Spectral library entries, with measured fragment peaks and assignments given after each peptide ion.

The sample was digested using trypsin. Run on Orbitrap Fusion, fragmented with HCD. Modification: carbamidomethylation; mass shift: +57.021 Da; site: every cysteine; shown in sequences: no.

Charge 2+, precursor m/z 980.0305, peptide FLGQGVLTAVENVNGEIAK
1244.646 (10000) = y12, 1357.728 (9258) = y13, 233.164 (8916) = a2, 1143.597 (6929) = y11, 261.159 (6826) = b2, 1072.561 (6475) = y10, 1361.742 (6206), 973.494 (5928) = y9, 1248.659 (5815), 631.340 (4507) = y6,
574.334 (3674) = a6, 557.308 (3655), 1513.820 (3643) = y15, 844.451 (3547) = y8, 1147.611 (3220), 517.297 (3088) = y5, 335.207 (2983), 218.149 (2954) = y2, 1517.831 (2690), 243.108 (2654) = internal-GQG,
1076.574 (2607), 186.087 (2595) = internal-GQ, 602.329 (2500) = b6, 410.239 (2448), 977.506 (2308), 299.171 (2241) = internal-LGQ, 318.181 (2095) = b3, 446.239 (2042) = b4, 331.234 (2008) = y3, 585.304 (1951) = b6-NH3,
427.266 (1902), 304.165 (1827), 730.409 (1790) = y7, 455.261 (1783), 458.239 (1704), 314.182 (1630), 342.177 (1600) = internal-GQGV, 438.234 (1600), 285.155 (1586) = internal-QGV, 503.261 (1567) = b5,
584.318 (1528) = b6-H2O, 417.249 (1520), 1456.796 (1455) = y14, 486.235 (1415) = b5-NH3, 315.206 (1279), 297.155 (1250), 270.181 (1138) = internal-GVL, 500.286 (1127), 1340.711 (1114) = y13-NH3, 848.464 (1108),
670.391 (1100), 475.267 (1037) = a5, 356.193 (1019) = internal-LGQG, 614.314 (955) = y6-NH3, 1699.900 (933) = y17 M+1, 353.217 (927), 697.402 (918) = b7-H2O, 798.449 (917) = b8-H2O, 173.466 (894), 287.211 (889),
1460.809 (888), 296.171 (878), 715.414 (843) = b7, 415.198 (842), 389.254 (831), 215.139 (784) = internal-LT, 333.155 (775), 956.477 (765), 474.271 (753), 727.401 (753),
1698.896 (744) = y17, 1703.918 (737), 325.150 (724), 1227.624 (721) = y12-NH3, 635.352 (719), 169.060 (718), 687.417 (710) = a7, 869.485 (710) = b9-H2O, 887.497 (696) = b9, 226.082 (695),
528.281 (693), 491.297 (672), 414.198 (668) = internal-AVEN, 1339.717 (663) = y13-H2O, 1496.799 (658) = y15-NH3, 301.114 (641) = internal-NGE, 523.322 (634), 401.217 (630), 698.395 (630), 955.479 (626) = y9-H2O,
460.276 (623) = y4, 571.320 (617), 556.315 (607), 381.213 (603), 307.139 (598), 489.245 (594), 384.189 (588), 816.461 (584) = b8, 1702.917 (576), 311.172 (555)
Certainty: 99%